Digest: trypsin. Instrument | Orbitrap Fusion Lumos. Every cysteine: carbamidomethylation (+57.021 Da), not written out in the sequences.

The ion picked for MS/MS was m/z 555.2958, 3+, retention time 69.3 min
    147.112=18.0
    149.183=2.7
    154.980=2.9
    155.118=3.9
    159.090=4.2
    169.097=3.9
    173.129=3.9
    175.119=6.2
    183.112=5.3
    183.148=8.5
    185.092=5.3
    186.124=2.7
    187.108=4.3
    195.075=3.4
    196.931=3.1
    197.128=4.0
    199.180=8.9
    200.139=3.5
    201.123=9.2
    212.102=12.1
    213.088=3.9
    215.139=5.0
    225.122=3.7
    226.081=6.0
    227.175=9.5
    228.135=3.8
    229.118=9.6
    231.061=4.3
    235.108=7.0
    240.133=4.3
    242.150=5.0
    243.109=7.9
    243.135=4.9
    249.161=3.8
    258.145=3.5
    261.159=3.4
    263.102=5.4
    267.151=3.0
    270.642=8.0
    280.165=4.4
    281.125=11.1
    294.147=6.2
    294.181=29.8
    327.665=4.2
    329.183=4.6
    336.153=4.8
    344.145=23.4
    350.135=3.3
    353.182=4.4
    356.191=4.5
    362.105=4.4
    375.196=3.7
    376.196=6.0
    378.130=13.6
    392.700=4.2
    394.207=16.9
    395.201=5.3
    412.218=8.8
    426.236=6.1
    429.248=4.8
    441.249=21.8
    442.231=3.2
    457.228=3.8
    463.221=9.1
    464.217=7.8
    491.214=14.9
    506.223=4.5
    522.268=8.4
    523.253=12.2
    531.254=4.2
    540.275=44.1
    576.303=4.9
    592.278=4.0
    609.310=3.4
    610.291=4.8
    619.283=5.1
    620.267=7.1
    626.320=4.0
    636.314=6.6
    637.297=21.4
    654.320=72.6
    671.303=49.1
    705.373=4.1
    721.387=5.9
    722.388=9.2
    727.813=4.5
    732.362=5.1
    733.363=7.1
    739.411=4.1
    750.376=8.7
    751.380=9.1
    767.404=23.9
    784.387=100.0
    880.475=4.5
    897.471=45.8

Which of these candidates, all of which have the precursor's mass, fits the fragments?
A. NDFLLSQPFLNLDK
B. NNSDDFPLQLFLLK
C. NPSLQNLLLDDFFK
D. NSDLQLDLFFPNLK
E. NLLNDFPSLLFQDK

C
In terms of matched b and y ions, the counts are 1 for A, 1 for B, 13 for C, 1 for D and 2 for E.

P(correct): 98%
Peak assignments: 147.112 (y1), 173.129 (internal-SL-CO), 183.112 (internal-SL-H2O), 185.092 (internal-PS), 195.075 (b2-NH3), 199.180 (internal-LL-CO), 200.139 (internal-NL-CO), 201.123 (internal-SL), 212.102 (b2), 227.175 (internal-LL), 228.135 (internal-NL), 229.118 (internal-LD), 231.061 (internal-DD), 235.108 (internal-DF-CO), 242.150 (internal-LQ), 243.109 (internal-QN), 263.102 (internal-DF), 281.125 (b3-H2O), 294.181 (y2), 329.183 (internal-SLQ), 336.153 (y5++), 344.145 (internal-LDD), 356.191 (internal-LQN), 378.130 (internal-DDF), 392.700 (y6++), 394.207 (b4-H2O), 412.218 (b4), 426.236 (internal-PSLQ), 441.249 (y3), 457.228 (internal-LLDD), 491.214 (internal-LDDF), 522.268 (b5-H2O), 523.253 (b5-NH3), 540.275 (b5), 626.320 (a6), 636.314 (b6-H2O), 637.297 (b6-NH3), 654.320 (b6), 671.303 (y5), 739.411 (a7), 750.376 (b7-NH3), 767.404 (b7), 784.387 (y6), 897.471 (y7)